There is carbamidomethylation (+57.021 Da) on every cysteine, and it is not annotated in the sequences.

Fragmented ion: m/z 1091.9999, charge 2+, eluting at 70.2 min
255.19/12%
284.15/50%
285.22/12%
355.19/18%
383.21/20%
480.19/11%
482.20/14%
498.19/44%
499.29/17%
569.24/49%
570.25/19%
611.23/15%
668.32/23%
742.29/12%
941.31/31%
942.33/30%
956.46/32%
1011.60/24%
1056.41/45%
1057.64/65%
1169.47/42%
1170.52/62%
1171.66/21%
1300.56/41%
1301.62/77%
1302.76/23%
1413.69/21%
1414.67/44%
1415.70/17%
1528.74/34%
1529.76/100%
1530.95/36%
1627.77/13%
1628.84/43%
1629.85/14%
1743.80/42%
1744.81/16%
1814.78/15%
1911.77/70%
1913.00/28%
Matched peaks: 255.19: b3-18 | 482.20: y3 | 569.24: y4 | 570.25: y4 isotope | 668.32: y5 | 742.29: a8 | 941.31: y7 | 1056.41: y8 | 1169.47: y9 | 1300.56: y10 | 1413.69: y11 | 1528.74: y12 | 1627.77: y13
First choice: GSQPADVDLMIDCLVSCFR [secure, 99%]
Molecular formula: C91H147N25O31S3
Calculated mass: 2181.9857 Da
Explained intensity: 27%
Backbone bonds with an ion: 10 of 18
Protein: Neurofibromin (NF1, P21359)
Protein's organism: Homo sapiens
Order not fixed by the main ion series: G1-D6, C13-L14, C17-R19

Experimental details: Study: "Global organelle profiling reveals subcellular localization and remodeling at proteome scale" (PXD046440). Species in the dataset: Homo sapiens and Human coronavirus OC43. The study maps the subcellular location of human proteins by immuno-capture of organelles and subcellular structures from HEK293 cells carrying CRISPR-introduced endogenous tags, followed by mass spectrometry. It also profiles how protein localization changes after infection with coronavirus OC43. A centrifugation-based nuclear/organelle/cytosol fractionation complements the immunoprecipitations. Experimental condition: strain: HEK293; material: cells. Digestion was done with trypsin. Spectra were recorded on Orbitrap Fusion Lumos using HCD fragmentation. Low-resolution MS/MS; allow 0.5 m/z on fragment masses.